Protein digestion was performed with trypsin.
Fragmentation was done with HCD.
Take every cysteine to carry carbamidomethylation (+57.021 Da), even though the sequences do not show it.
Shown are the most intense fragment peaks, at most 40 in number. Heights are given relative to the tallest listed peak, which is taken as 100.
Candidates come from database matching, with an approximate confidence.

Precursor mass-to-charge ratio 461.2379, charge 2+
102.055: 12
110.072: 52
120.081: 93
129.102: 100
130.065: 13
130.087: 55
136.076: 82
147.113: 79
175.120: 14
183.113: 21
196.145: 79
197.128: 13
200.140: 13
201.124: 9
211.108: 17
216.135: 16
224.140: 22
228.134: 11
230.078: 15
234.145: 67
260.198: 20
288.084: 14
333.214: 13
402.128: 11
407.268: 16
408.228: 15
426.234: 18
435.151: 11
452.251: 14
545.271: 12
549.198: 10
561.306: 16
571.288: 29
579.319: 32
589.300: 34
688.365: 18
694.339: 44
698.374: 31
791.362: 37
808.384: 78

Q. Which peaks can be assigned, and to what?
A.
- y1, 147.11
- y2, 260.20
- y3, 407.27
- y5, 579.32
- y6, 694.34
- y7, 808.38
- b2, 228.13
- y1-H2O, 129.10
- y1-NH3, 130.09
- y5-H2O, 561.31
- y7-NH3, 791.36
- b2-NH3, 211.11
- a2, 200.14
- ND internal, 230.08
- DGD internal, 288.08
- NDGD internal, 402.13
- DGDF internal, 435.15
- imm(F), 120.08

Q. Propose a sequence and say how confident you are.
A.
- INDGDFIK 99%

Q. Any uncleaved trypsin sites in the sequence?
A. Zero missed sites.

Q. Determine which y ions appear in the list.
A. y1, y2, y3, y5, y6 and y7.

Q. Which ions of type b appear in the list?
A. b2.

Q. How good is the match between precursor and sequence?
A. The calculated value is m/z 461.2374, and the resulting error is +1.0 ppm.